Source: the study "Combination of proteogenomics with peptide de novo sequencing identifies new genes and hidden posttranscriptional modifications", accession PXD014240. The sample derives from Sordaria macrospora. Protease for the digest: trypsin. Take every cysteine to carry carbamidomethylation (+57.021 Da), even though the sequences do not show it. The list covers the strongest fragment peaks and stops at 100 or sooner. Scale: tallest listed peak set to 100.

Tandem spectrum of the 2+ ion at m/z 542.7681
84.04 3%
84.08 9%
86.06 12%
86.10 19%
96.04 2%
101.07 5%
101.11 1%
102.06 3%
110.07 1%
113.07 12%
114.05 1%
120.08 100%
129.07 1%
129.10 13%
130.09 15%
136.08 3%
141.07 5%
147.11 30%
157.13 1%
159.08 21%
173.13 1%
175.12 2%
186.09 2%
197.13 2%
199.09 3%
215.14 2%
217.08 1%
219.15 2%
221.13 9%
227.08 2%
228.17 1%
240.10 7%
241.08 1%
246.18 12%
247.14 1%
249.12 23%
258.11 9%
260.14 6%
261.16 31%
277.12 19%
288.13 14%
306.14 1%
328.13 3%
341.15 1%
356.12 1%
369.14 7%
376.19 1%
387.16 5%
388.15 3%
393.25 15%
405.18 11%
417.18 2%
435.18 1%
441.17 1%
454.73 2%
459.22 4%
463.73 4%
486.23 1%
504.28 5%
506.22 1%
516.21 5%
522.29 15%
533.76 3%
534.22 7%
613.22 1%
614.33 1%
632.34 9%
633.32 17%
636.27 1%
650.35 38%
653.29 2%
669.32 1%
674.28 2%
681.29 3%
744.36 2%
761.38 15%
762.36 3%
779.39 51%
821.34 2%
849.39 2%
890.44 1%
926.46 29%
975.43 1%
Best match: GTFEQEFVK - 0.99
Modifications: none
Formula: C50H73N11O16
Theoretical neutral mass: 1083.5237 Da
Mass error: -1.9 ppm
Intensity explained: 78%
Cleavages seen: 7 of 8
Protein: Uncharacterized protein (SMACR_04066, A0A8S8ZYB1)
Position in protein: 3445-3453
Residues the ladder does not order: G1-T2
Peak assignments:
y1 147.11
y2 246.18
y3 393.25
y4 522.29
y5 650.35
y6 779.39
y7 926.46
y7^2+ 463.73
b2 159.08
b3 306.14
b4 435.18
y1-H2O 129.10
y1-NH3 130.09
y2-H2O 228.17
y4-H2O 504.28
y5-H2O 632.34
y5-NH3 633.32
y6-H2O 761.38
y6-NH3 762.36
y7-H2O^2+ 454.73
b2-H2O 141.07
b3-H2O 288.13
b4-H2O 417.18
b6-H2O 674.28
b7-H2O 821.34
parent-H2O^2+ 533.76
internal-FV-CO 219.15
internal-TF-CO 221.13
internal-EQ-H2O 240.10
internal-FV 247.14
internal-TF 249.12
internal-EQ 258.11
internal-FE 277.12
internal-EFV 376.19
internal-FEQ 405.18
internal-TFEQ 506.22
internal-FEQE 534.22
imm E-H2O 84.04
imm K-NH3 84.08
imm Q 101.07
imm K 101.11
imm E 102.06
imm F 120.08